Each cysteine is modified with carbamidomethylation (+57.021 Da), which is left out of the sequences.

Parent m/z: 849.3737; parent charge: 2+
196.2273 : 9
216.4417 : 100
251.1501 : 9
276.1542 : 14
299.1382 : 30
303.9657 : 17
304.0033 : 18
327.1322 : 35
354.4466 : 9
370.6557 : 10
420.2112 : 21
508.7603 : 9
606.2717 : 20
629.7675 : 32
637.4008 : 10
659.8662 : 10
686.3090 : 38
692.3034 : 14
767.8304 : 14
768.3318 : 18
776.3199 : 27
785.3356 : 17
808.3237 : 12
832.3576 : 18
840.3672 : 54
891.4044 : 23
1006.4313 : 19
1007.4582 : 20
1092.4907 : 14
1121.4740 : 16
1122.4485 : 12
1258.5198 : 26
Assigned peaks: precursor-H2O 2+ at 840.3672, y12 2+ at 686.3090, b2 at 327.1322, y11 2+ at 629.7675, a2 at 299.1382, b13 2+ at 776.3199, y11 at 1258.5198, y8 at 891.4044, y4 at 420.2112, y6 at 606.2717, y9 at 1006.4313, y13 2+ isotope at 768.3318, y10 at 1121.4740, b5 at 692.3034, b8 at 1092.4907, y2 at 276.1542, y13 2+ at 767.8304, int(LH) at 251.1501
ID: YYLHDDREGEGSEK (99%)
Modifications: none
Calculated monoisotopic mass: 1696.7329 Da
Bond coverage: 10 of 13
Source protein: Thyroid hormone receptor associated protein 3 (THRAP3, A0A3Q1NI32)
Location: 883-896
Measured neutral mass: 1696.733 Da
Order not fixed by the main ion series: R7-E8, G9-E10, G11-S12

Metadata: Species sampled: Bos taurus. Sample conditions: material: testes parenchyma. The sample was digested using trypsin. Fragmentation was carried out by HCD, with Q Exactive as the instrument.